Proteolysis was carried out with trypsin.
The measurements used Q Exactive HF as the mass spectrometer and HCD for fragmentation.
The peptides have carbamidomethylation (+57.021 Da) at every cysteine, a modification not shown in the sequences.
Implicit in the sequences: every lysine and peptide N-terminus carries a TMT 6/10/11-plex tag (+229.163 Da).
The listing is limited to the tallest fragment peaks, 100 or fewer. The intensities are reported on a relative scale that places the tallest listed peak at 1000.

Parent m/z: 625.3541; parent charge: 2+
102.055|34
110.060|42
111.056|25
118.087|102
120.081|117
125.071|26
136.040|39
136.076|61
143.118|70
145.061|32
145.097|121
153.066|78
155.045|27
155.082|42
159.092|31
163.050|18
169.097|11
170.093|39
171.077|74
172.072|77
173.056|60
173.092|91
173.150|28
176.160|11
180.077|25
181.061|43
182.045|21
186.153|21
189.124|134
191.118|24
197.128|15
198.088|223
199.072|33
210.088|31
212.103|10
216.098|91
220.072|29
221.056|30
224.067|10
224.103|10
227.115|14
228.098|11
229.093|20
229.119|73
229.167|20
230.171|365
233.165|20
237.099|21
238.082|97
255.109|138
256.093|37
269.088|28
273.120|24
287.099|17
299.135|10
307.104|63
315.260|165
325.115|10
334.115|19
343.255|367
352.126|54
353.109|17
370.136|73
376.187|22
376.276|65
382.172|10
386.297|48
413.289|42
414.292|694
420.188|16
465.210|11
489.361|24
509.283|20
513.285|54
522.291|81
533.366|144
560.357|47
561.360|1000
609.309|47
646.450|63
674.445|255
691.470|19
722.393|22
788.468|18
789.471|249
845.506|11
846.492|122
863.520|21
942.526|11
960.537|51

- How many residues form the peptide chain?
  Peptide length = 10 residues.

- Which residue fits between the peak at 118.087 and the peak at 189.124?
  A residue mass of 71.037, that of alanine (A), matches the observed gap of 71.037.

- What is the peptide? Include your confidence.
  * IAFLDGNTAV (99%)

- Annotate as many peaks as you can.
  y1 118.087 | F immonium 120.081 | DG-28 internal 145.061 | TA-28 internal 145.097 | TA-18 internal 155.082 | GN internal 172.072 | DG internal 173.056 | TA internal 173.092 | y2 189.124 | NT-18 internal 198.088 | NT internal 216.098 | LD internal 229.119 | cleaved tag 230.171 | GNT-18 internal 255.109 | GNT internal 273.120 | DGN internal 287.099 | a1 315.260 | b1 343.255 | FLD internal 376.187 | a2 386.297 | b2 414.292 | a3 533.366 | b3 561.360 | a4 646.450 | b4 674.445 | b5 789.471 | b6 846.492 | b7-18 942.526 | b7 960.537

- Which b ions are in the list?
  b1, b2, b3, b4, b5, b6 and b7.

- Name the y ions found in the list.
  y1 and y2.

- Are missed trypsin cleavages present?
  The peptide contains none.